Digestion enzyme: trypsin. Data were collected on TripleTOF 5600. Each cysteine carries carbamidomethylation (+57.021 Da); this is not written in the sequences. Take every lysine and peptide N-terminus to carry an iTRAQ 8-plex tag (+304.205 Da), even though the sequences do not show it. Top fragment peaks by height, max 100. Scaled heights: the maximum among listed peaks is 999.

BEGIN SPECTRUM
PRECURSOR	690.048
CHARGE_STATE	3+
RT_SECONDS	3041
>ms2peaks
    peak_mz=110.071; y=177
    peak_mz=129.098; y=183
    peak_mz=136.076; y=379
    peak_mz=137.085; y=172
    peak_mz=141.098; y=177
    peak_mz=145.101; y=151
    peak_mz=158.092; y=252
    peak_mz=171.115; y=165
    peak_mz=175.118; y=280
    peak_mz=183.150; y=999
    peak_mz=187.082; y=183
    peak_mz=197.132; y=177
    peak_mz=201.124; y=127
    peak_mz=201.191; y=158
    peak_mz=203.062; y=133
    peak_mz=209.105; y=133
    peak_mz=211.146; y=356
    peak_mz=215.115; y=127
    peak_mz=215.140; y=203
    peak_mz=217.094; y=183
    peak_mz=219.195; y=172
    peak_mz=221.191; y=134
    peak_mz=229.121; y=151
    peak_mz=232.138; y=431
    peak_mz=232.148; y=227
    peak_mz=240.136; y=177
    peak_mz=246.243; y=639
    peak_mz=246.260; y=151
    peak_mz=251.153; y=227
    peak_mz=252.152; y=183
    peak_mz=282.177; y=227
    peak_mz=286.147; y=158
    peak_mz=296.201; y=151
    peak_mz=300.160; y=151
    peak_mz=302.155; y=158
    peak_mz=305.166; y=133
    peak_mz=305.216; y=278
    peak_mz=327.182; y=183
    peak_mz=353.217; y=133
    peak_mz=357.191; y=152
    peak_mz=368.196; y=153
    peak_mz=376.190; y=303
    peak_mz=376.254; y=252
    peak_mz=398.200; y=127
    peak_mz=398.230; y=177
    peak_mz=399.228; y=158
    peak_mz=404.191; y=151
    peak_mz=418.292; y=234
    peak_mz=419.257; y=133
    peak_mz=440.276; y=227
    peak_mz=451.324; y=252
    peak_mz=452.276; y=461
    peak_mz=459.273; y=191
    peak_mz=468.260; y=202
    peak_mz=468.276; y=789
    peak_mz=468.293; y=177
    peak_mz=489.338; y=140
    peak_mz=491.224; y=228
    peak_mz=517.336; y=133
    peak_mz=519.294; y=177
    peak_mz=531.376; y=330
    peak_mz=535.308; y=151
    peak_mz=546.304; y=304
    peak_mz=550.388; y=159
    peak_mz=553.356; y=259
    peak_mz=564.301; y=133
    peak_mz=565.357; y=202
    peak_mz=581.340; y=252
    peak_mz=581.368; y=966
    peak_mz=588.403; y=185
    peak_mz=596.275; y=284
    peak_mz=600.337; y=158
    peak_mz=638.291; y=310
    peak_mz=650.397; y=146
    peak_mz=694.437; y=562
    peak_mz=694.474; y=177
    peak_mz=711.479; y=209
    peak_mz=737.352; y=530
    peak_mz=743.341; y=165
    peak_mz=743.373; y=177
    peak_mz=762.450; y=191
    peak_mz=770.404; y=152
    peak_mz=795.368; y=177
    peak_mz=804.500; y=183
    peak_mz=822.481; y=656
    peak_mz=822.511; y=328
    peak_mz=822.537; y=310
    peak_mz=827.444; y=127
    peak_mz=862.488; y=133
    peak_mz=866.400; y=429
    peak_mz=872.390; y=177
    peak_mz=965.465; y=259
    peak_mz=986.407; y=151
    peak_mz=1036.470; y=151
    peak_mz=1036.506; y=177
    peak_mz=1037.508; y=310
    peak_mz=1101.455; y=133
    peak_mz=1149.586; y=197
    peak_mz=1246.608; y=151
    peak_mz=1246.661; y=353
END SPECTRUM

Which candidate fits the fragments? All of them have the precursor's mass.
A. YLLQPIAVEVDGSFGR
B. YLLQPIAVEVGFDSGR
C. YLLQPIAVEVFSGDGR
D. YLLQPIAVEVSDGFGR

Choice C (YLLQPIAVEVFSGDGR).

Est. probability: 99%
Ions assigned:
- 136.076: imm. Y
- 158.092: y1-NH3
- 175.118: y1
- 215.115: y2-NH3
- 232.138: y2
- 404.191: y4
- 440.276: a1
- 468.276: b1
- 491.224: y5
- 553.356: a2
- 581.368: b2
- 638.291: y6
- 694.437: b3
- 737.352: y7
- 804.500: b4-H2O
- 822.511: b4
- 866.400: y8
- 965.465: y9
- 1036.506: y10
- 1149.586: y11
- 1246.661: y12